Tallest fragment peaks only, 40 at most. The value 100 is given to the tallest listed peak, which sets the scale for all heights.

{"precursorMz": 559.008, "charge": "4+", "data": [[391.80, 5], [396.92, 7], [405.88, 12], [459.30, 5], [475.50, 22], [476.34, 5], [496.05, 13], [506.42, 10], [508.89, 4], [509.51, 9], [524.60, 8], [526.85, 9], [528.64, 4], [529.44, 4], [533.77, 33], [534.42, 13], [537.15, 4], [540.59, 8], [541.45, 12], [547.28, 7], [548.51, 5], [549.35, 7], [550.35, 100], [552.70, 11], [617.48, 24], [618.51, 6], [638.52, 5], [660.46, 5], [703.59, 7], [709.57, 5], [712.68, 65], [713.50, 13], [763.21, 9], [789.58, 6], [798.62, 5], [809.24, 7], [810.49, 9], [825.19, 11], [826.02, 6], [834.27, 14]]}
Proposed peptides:
  DHNTVAATPTEDHNIPTEDR, fairly confident
Calculated monoisotopic mass: 2232.0043 Da; Explained intensity: 45%; Bonds covered: 4 of 19; From protein: Uncharacterized protein (SELMODRAFT_410905, D8RG88); Measured neutral mass: 2232.003 Da; Residues the ladder does not order: D1-V5, P9-R20
Marked peaks: 405.88 b8++ | 475.50 y12+++ | 550.35 b5-NH3+ or y15-H2O+++ | 712.68 y12++ | 763.21 y13++ | 798.62 y14++ | 810.49 b8+ | 834.27 y15++

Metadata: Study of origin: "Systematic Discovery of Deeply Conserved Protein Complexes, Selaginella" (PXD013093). Organism of origin: Selaginella moellendorffii. Recorded for this sample: run type: fraction series; material: green tissue; extract: native protein extract, size exclusion chromatography; fraction: SEC fraction 05. Proteins were proteolysed with trypsin. These spectra were measured on Orbitrap Fusion Lumos. Fragment masses are of low resolution, good to about 0.5 m/z.